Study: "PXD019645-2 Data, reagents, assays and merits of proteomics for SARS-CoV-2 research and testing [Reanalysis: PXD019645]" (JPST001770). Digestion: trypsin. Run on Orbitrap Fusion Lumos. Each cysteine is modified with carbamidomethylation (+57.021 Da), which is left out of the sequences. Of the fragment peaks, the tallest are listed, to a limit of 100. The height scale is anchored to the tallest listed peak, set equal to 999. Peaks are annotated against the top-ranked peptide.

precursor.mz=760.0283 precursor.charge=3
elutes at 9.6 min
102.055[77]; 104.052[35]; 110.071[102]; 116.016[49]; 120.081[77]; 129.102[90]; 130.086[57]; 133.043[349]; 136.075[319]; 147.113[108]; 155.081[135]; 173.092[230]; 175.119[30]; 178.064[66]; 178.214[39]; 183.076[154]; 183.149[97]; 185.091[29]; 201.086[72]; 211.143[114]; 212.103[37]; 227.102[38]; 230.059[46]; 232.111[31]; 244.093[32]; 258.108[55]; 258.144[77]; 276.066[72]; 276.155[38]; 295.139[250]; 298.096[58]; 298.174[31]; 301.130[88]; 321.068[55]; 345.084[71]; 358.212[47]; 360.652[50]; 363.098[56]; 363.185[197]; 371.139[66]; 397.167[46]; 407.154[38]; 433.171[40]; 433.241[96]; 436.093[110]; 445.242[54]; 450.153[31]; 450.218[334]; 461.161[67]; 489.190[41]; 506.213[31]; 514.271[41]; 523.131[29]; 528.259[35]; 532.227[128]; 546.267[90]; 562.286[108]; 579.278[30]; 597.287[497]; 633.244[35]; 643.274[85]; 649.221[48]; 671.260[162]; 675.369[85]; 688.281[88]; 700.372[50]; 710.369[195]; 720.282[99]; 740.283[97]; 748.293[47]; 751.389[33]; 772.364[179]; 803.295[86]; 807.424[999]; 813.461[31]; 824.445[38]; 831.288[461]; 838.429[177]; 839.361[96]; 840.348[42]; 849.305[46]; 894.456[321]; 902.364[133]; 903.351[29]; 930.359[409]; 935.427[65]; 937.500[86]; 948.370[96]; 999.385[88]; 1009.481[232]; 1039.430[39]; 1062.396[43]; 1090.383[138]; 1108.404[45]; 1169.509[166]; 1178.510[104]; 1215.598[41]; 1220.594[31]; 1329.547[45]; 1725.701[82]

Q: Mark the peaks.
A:
  102.06 imm. E
  104.05 imm. M
  129.10 y1-H2O
  130.09 y1-NH3
  136.08 imm. Y
  147.11 y1
  258.14 y2-NH3
  358.21 y3-H2O
  433.24 y4
  528.26 b5-H2O
  546.27 b5
  562.29 y5
  675.37 y6
  772.36 b7
  838.43 y7
  935.43 b8
  937.50 y8
  1178.51 b10
  1215.60 y10

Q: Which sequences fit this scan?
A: KMQASPEYQDYVYLEGTQK
Chance of being right: 0.99
Likely interfering peptide: EAGMYHCVCCDSPLFSSEK (3+, m/z 759.64): b2 201.09, b3 258.11, y2 276.16, y3 363.19, y4 450.22, y5 597.29, y6 710.37, y7 807.42, b7 849.31, y8 894.46, b8 948.37, y9 1009.48, b9 1108.40, y10 1169.51, y11 1329.55, y14 1725.70